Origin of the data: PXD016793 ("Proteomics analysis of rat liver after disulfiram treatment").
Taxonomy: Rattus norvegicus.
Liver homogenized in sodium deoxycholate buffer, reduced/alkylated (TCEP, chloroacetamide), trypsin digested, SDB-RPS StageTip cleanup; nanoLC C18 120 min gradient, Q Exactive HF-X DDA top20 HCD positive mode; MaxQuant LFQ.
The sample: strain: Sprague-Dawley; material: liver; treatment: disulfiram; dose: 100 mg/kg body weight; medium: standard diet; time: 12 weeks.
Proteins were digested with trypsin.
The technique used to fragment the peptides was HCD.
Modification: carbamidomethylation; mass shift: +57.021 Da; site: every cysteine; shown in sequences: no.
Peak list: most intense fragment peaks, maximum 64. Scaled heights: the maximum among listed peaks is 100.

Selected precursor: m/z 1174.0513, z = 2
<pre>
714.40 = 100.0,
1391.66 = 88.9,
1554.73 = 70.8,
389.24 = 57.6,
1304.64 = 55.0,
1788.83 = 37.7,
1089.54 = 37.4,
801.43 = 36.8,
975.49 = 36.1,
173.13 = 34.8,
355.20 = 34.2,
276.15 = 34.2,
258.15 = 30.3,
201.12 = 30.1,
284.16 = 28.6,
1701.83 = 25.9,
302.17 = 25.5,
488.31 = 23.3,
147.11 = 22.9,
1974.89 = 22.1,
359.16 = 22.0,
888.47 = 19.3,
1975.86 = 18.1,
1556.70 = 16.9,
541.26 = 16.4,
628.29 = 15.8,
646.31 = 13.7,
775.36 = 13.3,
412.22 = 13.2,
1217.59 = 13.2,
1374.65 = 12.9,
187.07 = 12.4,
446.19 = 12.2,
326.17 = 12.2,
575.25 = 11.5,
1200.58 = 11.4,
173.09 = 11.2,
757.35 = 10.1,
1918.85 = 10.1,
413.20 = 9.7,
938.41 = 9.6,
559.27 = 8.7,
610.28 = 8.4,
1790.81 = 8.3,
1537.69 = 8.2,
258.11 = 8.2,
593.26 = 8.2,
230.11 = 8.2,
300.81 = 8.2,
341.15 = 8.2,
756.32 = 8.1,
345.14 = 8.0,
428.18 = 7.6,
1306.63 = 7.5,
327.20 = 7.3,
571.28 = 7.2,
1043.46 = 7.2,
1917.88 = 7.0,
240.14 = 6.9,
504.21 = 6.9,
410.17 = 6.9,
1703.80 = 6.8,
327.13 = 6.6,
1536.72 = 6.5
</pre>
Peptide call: SITAGESFYSSQNSSSPEVIEK
Chance of being right: 0.75
Neutral mass: 2346.088 Da
Matched peaks:
<pre>
714.40 = 100.0 [y6],
1391.66 = 88.9 [y13],
1554.73 = 70.8 [y14],
389.24 = 57.6 [y3],
1304.64 = 55.0 [y12],
1788.83 = 37.7 [y16],
1089.54 = 37.4 [y10],
801.43 = 36.8 [y7],
975.49 = 36.1 [y9],
173.13 = 34.8 [a2],
355.20 = 34.2 [b4-H2O],
276.15 = 34.2 [y2],
258.15 = 30.3 [y2-H2O],
201.12 = 30.1 [b2],
284.16 = 28.6 [b3-H2O],
1701.83 = 25.9 [y15],
302.17 = 25.5 [b3],
488.31 = 23.3 [y4],
147.11 = 22.9 [y1],
1974.89 = 22.1 [y18],
359.16 = 22.0 [int TAGE],
888.47 = 19.3 [y8],
1975.86 = 18.1 [unknown],
1556.70 = 16.9 [unknown],
541.26 = 16.4 [b6-H2O],
628.29 = 15.8 [b7-H2O],
646.31 = 13.7 [b7],
775.36 = 13.3 [b8-H2O],
412.22 = 13.2 [b5-H2O],
1217.59 = 13.2 [y11],
1374.65 = 12.9 [y13-NH3],
187.07 = 12.4 [int GE],
446.19 = 12.2 [unknown],
326.17 = 12.2 [int PEV],
575.25 = 11.5 [unknown],
1200.58 = 11.4 [y11-NH3],
173.09 = 11.2 [int TA],
757.35 = 10.1 [unknown],
1918.85 = 10.1 [unknown],
413.20 = 9.7 [int SPEV],
938.41 = 9.6 [b9-H2O],
559.27 = 8.7 [b6],
610.28 = 8.4 [unknown],
1790.81 = 8.3 [unknown],
1537.69 = 8.2 [y14-NH3],
258.11 = 8.2 [unknown],
593.26 = 8.2 [unknown],
230.11 = 8.2 [int TAG],
300.81 = 8.2 [unknown],
341.15 = 8.2 [unknown],
756.32 = 8.1 [unknown],
345.14 = 8.0 [int AGES],
428.18 = 7.6 [unknown],
1306.63 = 7.5 [unknown],
327.20 = 7.3 [unknown],
571.28 = 7.2 [unknown],
1043.46 = 7.2 [b10],
1917.88 = 7.0 [y17],
240.14 = 6.9 [unknown],
504.21 = 6.9 [unknown],
410.17 = 6.9 [unknown],
1703.80 = 6.8 [unknown],
327.13 = 6.6 [unknown],
1536.72 = 6.5 [y14-H2O]
</pre>